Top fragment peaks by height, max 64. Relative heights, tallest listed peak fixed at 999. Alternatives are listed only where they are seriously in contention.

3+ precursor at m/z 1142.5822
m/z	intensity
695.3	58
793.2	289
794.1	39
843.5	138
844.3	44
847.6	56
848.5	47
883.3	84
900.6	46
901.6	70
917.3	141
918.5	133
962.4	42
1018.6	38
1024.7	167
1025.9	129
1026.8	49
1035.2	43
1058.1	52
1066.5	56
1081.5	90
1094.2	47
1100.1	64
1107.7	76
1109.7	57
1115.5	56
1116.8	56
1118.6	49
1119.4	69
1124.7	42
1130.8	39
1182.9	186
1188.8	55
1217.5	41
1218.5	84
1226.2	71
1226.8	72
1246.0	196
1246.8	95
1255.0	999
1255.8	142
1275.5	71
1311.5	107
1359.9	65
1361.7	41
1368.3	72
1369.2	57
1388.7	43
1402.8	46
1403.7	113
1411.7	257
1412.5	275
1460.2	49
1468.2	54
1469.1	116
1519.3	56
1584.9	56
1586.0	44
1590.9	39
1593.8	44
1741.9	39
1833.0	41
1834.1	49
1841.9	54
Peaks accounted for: 793.2 y15++, 843.5 y16++, 900.6 b9-H2O, 901.6 b9-NH3, 917.3 y17++, 1024.7 y10, 1025.9 y10 isotope, 1081.5 y19-H2O++, 1115.5 b12-H2O, 1182.9 y22++, 1226.2 y23++, 1246.0 y24-H2O++ or y24-NH3++, 1255.0 y24++, 1311.5 y25++, 1368.3 y26++, 1388.7 y13, 1411.7 y27++, 1584.9 y15, 1586.0 y15 isotope, 1593.8 b16, 1841.9 b18
Rank 1: GATC[Carbamidomethyl]TISNIGSAGGQW[Dioxidation]FTPVINHPEVAILGIGR
Conf.: fairly confident, 90%
Alternative assignments: none close
Precursor mass error: +1.5 ppm; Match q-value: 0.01; Residues the ladder does not order: G1-I6, A12-W16, P19-V20, I21-H23, P24-R33

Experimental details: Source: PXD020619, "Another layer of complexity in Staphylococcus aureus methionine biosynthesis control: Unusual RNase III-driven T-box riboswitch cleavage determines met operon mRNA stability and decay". Taxonomy: Staphylococcus aureus subsp. aureus str. Newman. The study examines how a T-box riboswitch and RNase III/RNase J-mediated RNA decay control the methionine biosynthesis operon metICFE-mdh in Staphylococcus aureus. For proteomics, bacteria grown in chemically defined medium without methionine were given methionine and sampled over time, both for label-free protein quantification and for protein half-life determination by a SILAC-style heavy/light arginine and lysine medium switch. Sample details: strain: Newman; material: cells; medium: chemically defined medium without methionine; treatment: methionine addition after methionine deprivation; dose: 10 mM methionine; time: 60 min after methionine addition; method: Orbitrap Elite, label-free. The digestion used trypsin. Fragmentation used: CID. Fragment m/z values are accurate only to about 0.5.